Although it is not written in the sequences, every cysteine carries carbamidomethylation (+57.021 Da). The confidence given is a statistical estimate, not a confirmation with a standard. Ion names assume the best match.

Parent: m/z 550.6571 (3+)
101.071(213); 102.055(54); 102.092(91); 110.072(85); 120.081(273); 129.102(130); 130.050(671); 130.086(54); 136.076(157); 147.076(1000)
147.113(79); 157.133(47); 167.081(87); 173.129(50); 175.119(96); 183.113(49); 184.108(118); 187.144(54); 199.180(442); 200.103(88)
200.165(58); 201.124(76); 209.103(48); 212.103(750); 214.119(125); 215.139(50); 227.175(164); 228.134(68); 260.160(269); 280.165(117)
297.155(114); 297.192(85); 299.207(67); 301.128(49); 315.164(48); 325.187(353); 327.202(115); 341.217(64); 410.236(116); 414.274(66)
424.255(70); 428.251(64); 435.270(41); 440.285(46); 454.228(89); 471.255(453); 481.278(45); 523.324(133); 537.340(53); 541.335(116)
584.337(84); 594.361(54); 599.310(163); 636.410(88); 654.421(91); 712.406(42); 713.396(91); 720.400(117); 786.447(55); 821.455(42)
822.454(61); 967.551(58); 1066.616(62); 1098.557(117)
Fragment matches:
147.076,y1 +Q
260.160,y2 +I
471.255,y4 +PN
584.337,y5 +L
227.175,b2 +LL
341.217,b4 +GG
440.285,b5 +V
541.335,b6 +T
654.421,b7 +I
967.551,b11
1066.616,b12 +V
130.050,y1-NH3
454.228,y4-NH3
523.324,b6-H2O
636.410,b7-H2O
199.180,a2
173.129,int VT-CO
183.113,int VT-H2O
184.108,int PN-CO
187.144,int TI-CO
200.103,int AQ
201.124,int VT
212.103,int PN
214.119,int GGV
215.139,int TI
228.134,int NI
315.164,int GGVT
325.187,int LPN
327.202,int LGGV
424.255,int VLPN
101.071,imm. Q
Likeliest peptide: LLGGVTIAQGGVLPNIQ [99%]
Chemical formula: C74H128N20O22
Calculated monoisotopic mass: 1648.9512 Da
Mass error: -1.1 ppm
Cleavages seen: 10 of 16
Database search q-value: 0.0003
Neutral mass: 1648.949 Da

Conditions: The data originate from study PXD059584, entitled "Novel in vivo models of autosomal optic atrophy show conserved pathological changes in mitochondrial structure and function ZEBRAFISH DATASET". Sample organism: Danio rerio. The sample: material: larval heads. Digestion protease: trypsin. These spectra were measured on Q Exactive. Fragment m/z values are singly charged equivalents where a charge could be assigned, and as recorded otherwise.